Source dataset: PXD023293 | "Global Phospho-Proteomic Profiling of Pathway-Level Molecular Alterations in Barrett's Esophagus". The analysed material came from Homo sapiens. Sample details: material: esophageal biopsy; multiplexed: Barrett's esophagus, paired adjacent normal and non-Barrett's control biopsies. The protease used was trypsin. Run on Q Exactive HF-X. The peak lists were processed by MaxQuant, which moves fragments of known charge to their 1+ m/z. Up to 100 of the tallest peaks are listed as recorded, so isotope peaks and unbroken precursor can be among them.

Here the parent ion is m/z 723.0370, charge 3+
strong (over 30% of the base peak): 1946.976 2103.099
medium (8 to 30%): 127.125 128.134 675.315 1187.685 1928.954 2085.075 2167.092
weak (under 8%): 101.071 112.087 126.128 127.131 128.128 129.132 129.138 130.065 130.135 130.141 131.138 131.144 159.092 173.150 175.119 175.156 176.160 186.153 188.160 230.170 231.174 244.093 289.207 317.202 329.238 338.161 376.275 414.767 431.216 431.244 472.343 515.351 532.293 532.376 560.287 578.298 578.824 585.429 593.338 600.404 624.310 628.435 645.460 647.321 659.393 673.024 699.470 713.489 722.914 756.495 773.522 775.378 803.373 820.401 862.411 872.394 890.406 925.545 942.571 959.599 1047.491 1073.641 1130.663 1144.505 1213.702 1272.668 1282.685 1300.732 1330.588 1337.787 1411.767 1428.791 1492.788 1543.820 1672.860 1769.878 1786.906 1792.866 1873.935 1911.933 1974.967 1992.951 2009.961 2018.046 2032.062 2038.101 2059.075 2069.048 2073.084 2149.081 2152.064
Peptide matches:
#1 [TMT6plex]-SNEDQSM[Oxidation]GNWQIK[TMT6plex]R, probability 90%
Mods: a TMT 6/10/11-plex tag on the N-terminus, oxidation on M7 and a TMT 6/10/11-plex tag on K13; Elemental formula: C85[13C]8H149N25[15N]2O30S; Calculated mass: 2166.0893 Da; Precursor error: -0.1 ppm; Matched intensity: 41%; Backbone bonds with an ion: 13 of 13; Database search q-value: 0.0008; Protein match: Prelamin-A/C (LMNA, P02545); Residues: 458-471; Species: Homo sapiens; Order taken from the database: none
Fragment ions:
ion	m/z
reporter	128.134
reporter	127.125
p	2167.092
b4	675.315
y10-CH4SO	1428.791
reporter	130.141
reporter	128.128
reporter	126.128
intact tag	230.170
reporter	127.131
reporter	130.135
y1	175.119
y7	1130.663
reporter	129.138
reporter	131.138
reporter	131.144
Imm-W	159.092
b5	803.373
b3	560.287
b6	890.406
y2-NH3	515.351
y11-CH4SO	1543.820
y9-CH4SO	1300.732
y3-NH3	628.435
y8-CH4SO	1213.702
y13-CH4SO	1786.906
y5	959.599
b1	317.202
a6	862.411
b9-CH4SO	1144.505
y5-NH3	942.571
y4-NH3	756.495
b6-H2O	872.394
y12-CH4SO	1672.860
b2	431.244
a3	532.293
y6	1073.641
b13-H2O	1974.967
y10	1492.788
Imm-R-NH3	112.087
b10-CH4SO	1330.588
y4	773.522
reporter	129.132
a1	289.207
Imm-Q	101.071
y2	532.376
y3	645.460
a5	775.378
a4	647.321
intact tag M+1	231.174